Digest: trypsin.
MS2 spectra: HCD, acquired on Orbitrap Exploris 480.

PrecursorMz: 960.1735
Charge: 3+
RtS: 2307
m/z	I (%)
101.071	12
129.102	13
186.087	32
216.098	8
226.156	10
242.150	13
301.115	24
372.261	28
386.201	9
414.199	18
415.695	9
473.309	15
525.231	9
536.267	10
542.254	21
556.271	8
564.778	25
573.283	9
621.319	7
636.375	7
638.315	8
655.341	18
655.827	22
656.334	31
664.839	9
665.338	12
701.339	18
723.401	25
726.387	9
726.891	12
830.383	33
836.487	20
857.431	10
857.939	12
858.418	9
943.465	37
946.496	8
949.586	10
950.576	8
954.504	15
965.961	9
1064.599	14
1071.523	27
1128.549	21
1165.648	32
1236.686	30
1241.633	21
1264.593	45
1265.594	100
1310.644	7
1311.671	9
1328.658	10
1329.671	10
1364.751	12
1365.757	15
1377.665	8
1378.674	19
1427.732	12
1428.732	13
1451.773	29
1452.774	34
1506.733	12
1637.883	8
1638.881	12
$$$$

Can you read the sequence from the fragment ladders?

Since the precursor at m/z 960.1735 has charge 3+, its neutral mass is 2877.499 Da.

Take water plus a proton (19.018) as the start and read the y series from the C-terminus:
y ion 372.261: +353.243 = a gap (residues unknown)
y ion 473.309: +101.048 = T
y ion 636.375: +163.066 = Y
y ion 723.401: +87.026 = S
y ion 836.487: +113.086 = L/I
y ion 1064.599: +228.112 = a gap consistent with D + L/I, or E + V, or M + P
y ion 1165.648: +101.049 = T
y ion 1236.686: +71.038 = A
y ion 1364.751: +128.065 = Q
y ion 1451.773: +87.022 = S
y ion 1637.883: +186.110 = a gap consistent with S + V
Final y -> MH+: 1240.62 = a gap (residues unknown)

In the b series, reading runs from the N-terminus and begins at a proton (1.007):
b ion 573.283: +572.276 = a gap (residues unknown)
b ion 701.339: +128.056 = Q
b ion 830.383: +129.044 = E
b ion 943.465: +113.082 = L/I
b ion 1071.523: +128.058 = Q
b ion 1128.549: +57.026 = G
b ion 1241.633: +113.084 = L/I
b ion 1328.658: +87.025 = S
b ion 1427.732: +99.074 = V

What the steps support is [572.276]QELQGLSVSQAT[228.112]LSYT[353.243]; they leave the rest open. I and L are not distinguished.

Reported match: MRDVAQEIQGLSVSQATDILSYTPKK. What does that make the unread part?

572.276 = MRDVA (calculated 572.274)
228.112 = DI (calculated 228.111)
353.243 = PKK (calculated 353.243)
Calculated mass 2877.491 Da; observed 2877.499 Da.

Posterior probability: 99%
Peaks accounted for: 101.07 = imm. Q | 129.10 = y1-H2O | 216.10 = int. SQ | 226.16 = int. PK | 242.15 = int. IQ | 372.26 = y3 | 386.20 = int. QGLS | 415.70 = b7++ | 473.31 = y4 | 536.27 = b9++ | 564.78 = b10++ | 573.28 = b5 | 621.32 = b11++ | 636.38 = y5 | 655.83 = b12-H2O++ | 656.33 = b12-H2O++ 13C | 664.84 = b12++ | 665.34 = b12++ 13C | 701.34 = b6 | 723.40 = y6 | 726.39 = y13++ | 726.89 = y13++ 13C | 830.38 = b7 | 836.49 = y7 | 857.43 = b16++ | 857.94 = b16++ 13C | 943.47 = b8 | 954.50 = prec-NH3+++ | 1064.60 = y9 | 1071.52 = b9 | 1128.55 = b10 | 1165.65 = y10 | 1236.69 = y11 | 1241.63 = b11 | 1310.64 = b12-H2O | 1328.66 = b12 | 1329.67 = b12 13C | 1364.75 = y12 | 1365.76 = y12 13C | 1427.73 = b13 | 1428.73 = b13 13C | 1451.77 = y13 | 1452.77 = y13 13C | 1637.88 = y15 | 1638.88 = y15 13C
Probable co-eluting peptide: NADIQLPVVEMSVDSACK, charge 2, m/z 959.96; its peaks: 186.09 = b2 | 301.12 = b3 | 414.20 = b4 | 542.25 = b5 | 655.34 = b6 | 1264.59 = y12